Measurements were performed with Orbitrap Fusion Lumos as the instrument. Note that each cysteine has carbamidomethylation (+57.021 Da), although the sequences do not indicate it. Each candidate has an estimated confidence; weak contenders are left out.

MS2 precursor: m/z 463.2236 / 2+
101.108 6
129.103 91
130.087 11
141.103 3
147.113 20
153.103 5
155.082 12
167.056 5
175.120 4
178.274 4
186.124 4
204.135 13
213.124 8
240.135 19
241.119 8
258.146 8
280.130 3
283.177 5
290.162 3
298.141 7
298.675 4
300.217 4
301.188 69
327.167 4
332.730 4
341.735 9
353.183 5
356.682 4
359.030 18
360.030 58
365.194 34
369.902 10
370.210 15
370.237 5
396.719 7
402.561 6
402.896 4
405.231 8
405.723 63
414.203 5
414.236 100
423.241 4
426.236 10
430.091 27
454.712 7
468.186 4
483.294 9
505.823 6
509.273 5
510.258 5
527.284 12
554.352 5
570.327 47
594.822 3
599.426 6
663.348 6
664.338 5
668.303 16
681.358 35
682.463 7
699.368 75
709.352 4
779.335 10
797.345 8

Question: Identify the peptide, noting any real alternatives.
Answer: KESLS(+79.97)PGK
P(correct): 99%

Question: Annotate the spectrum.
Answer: 101.11 a1 | 129.10 y1-H2O | 130.09 y1-NH3 | 147.11 y1 | 155.08 PG internal | 186.12 y2-H2O | 204.14 y2 | 240.14 b2-H2O | 241.12 b2-NH3 | 258.15 b2 | 283.18 y3-H2O | 301.19 y3 | 327.17 b3-H2O | 370.21 y4-H3PO4 | 414.24 parent-H3PO4++ | 454.71 parent-NH3++ | 468.19 y4 | 483.29 y5-H3PO4 | 527.28 b5-H3PO4 | 570.33 y6-H3PO4 | 668.30 y6 | 681.36 b7-H3PO4 | 699.37 y7-H3PO4 | 779.34 b7 | 797.35 y7

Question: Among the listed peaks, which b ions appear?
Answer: b2 and b7.

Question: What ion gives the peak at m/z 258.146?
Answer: Ion b2 is the peak at m/z 258.146: the first 2 residues (KE), charge 1+.

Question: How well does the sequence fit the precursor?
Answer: Theoretical m/z 463.2232; mass error +1.0 ppm.

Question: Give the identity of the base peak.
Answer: Assignment for m/z 414.236: parent-H3PO4++, i.e. the whole peptide after loss of phosphoric acid.